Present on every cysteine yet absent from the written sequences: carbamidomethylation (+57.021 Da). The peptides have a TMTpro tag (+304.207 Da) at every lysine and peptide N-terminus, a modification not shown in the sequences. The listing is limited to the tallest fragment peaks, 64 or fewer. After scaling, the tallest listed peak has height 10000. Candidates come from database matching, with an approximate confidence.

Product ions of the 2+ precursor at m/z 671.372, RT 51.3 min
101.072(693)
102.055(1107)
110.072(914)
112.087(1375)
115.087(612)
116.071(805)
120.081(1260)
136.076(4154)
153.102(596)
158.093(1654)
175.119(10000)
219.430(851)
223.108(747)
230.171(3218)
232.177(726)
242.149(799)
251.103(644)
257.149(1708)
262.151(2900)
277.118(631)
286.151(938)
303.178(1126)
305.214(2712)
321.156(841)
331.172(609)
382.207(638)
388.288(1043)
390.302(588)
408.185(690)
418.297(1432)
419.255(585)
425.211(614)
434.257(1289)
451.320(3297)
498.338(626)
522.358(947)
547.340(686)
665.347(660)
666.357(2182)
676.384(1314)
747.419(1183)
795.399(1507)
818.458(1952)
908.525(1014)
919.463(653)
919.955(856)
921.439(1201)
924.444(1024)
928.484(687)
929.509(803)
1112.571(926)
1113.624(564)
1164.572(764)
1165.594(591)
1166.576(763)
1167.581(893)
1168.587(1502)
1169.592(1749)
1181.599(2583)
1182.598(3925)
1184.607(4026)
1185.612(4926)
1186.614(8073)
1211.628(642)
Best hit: LEEAAVSYR [99%]
Mods: only the fixed ones
Molecular formula: C53[13C]7H97N13[15N]2O19
Theoretical neutral mass: 1340.7261 Da
Intensity explained: 35%
Bond coverage: 7 of 8
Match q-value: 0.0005
Precursor neutral mass: 1340.729 Da
Peak annotations: {"175.119": "y1", "425.211": "y3", "666.357": "y6", "795.399": "y7", "924.444": "y8", "418.297": "b1", "547.340": "b2", "676.384": "b3", "747.419": "b4", "818.458": "b5", "158.093": "y1-NH3", "321.156": "y2-NH3", "408.185": "y3-NH3", "390.302": "a1", "242.149": "internal AAV", "102.055": "imm(E)", "112.087": "imm(R-NH3)", "136.076": "imm(Y)", "305.214": "intact tag"}

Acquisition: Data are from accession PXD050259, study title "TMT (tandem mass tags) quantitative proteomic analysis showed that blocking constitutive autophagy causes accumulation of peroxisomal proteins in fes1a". The sample comes from Arabidopsis thaliana. Conditions of this sample: material: seedlings; medium: MS solid medium. Digest: trypsin. Fragmentation was carried out by HCD, with Q Exactive HF as the instrument.